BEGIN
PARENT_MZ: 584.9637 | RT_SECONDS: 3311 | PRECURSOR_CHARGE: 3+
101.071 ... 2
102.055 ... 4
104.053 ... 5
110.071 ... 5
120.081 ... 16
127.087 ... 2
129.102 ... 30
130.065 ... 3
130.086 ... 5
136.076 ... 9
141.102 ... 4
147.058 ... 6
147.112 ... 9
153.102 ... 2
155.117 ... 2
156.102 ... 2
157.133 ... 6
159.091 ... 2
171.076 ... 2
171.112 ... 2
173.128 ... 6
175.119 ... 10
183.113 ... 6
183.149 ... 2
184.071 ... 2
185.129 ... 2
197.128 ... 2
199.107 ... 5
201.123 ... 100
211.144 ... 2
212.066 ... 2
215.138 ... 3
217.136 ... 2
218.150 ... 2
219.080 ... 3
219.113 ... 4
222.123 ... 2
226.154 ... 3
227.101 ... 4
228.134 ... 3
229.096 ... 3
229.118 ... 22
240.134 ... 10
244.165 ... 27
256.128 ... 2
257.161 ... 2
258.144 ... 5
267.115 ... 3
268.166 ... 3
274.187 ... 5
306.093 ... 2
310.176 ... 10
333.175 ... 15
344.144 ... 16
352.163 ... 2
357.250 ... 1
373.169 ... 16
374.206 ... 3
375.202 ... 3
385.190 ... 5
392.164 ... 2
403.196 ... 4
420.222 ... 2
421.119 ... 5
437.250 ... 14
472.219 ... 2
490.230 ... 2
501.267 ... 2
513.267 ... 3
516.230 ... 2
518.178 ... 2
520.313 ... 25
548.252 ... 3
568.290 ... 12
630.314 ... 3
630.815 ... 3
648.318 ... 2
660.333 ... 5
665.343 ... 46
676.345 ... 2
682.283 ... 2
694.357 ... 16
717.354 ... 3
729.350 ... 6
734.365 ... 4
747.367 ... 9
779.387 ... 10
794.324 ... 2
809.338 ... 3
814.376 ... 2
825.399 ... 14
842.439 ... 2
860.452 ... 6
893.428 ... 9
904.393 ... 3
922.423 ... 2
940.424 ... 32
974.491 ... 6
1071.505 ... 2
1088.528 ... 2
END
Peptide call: KEPTGFSLNNPMYVR, high
Modified residues: none
Error: +1.6 ppm
Intensity explained: 31%
Bond coverage: 11 of 14
Protein's organism: Homo sapiens
Measured neutral mass: 1751.869 Da
Stretches of unproven order: K1-E2, P3-G5
Peak identities: 175.119: y1; 274.187: y2; 437.250: y3; 568.290: y4; 665.343: y5; 333.175: y5(2+); 779.387: y6; 893.428: y7; 258.144: b2; 513.267: b5; 660.333: b6; 747.367: b7; 860.452: b8; 974.491: b9; 1088.528: b10; 257.161: y2-17; 420.222: y3-17; 648.318: y5-17; 240.134: b2-18; 729.350: b7-18; 842.439: b8-18; 1071.505: b10-17; 256.128: internal PTG; 392.164: internal PMY; 403.196: internal PTGF; 490.230: internal PTGFS; 102.055: immonium E; 104.053: immonium M; 120.081: immonium F; 136.076: immonium Y

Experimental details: The biological material was derived from Homo sapiens. Sample conditions: material: ejaculated spermatozoa. enzyme=trypsin. Method used for fragmentation: HCD.